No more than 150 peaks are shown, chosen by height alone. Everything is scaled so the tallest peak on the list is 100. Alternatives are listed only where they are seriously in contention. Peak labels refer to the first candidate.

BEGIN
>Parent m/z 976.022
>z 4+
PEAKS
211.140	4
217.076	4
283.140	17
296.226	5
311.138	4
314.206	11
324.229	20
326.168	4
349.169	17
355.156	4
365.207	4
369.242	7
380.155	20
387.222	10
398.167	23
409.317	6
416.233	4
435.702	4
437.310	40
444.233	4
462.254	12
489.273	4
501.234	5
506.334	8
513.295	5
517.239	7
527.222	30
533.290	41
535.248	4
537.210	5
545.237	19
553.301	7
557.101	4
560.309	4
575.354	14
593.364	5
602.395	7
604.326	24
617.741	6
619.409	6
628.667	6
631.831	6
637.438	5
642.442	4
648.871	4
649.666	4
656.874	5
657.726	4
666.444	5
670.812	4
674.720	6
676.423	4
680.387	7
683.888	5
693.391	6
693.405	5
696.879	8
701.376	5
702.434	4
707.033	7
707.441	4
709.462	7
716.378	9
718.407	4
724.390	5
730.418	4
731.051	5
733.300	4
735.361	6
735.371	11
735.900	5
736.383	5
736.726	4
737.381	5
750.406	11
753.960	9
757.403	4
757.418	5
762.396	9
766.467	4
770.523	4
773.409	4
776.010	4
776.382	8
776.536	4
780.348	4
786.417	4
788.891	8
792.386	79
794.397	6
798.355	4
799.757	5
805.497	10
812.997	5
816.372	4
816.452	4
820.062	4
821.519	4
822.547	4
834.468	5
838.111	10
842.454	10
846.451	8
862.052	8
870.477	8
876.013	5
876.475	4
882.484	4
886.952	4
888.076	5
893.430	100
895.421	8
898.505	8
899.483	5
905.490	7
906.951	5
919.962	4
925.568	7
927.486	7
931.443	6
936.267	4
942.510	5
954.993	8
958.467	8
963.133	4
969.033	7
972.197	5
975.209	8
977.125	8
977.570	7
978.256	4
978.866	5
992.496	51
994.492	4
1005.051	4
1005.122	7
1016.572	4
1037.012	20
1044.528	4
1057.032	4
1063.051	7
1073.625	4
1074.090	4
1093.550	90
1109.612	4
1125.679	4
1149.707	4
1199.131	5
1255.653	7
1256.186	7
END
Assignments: 349.169 y3, 462.254 y4, 533.290 y5, 604.326 y6, 735.371 y7, 792.386 y8, 893.430 y9, 992.496 y10, 553.301 y11^2, 696.879 y14^2, 311.138 b2, 398.167 b3, 545.237 b4, 1037.012 b17^2, 1093.550 b18^2, 444.233 y4-18, 380.155 b3-18, 527.222 b4-18, 670.812 b11-17^2, 283.140 a2, 517.239 a4, 314.206 int. IIS, 387.222 int. SSLV, 437.310 int. LPLI
Ranking:
1. YFSFPGELLM(ox)RMLQMLVLPLIISSLVTGMAALDSK [30%]
2. YFSFPGELLMRMLQM(ox)LVLPLIISSLVTGMAALDSK [30%]
3. YFSFPGELLMRM(ox)LQMLVLPLIISSLVTGMAALDSK [25%]
Species: Rattus norvegicus

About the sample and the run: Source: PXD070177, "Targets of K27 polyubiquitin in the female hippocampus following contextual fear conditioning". The sample is from Rattus norvegicus. The study identifies proteins modified by K27-linked polyubiquitin in the dorsal hippocampus CA1 region of female rats after contextual fear conditioning, compared with naive animals. K27 polyubiquitinated proteins were immunoprecipitated and analysed by LC-MS/MS, with each sample run in duplicate. Conditions of this sample: strain: Sprague-Dawley; material: dorsal hippocampus CA1; extract: K27 polyubiquitin immunoprecipitation; sex: female. Protein digestion was performed with trypsin. Acquisition instrument: Bruker Daltonics timsTOF series.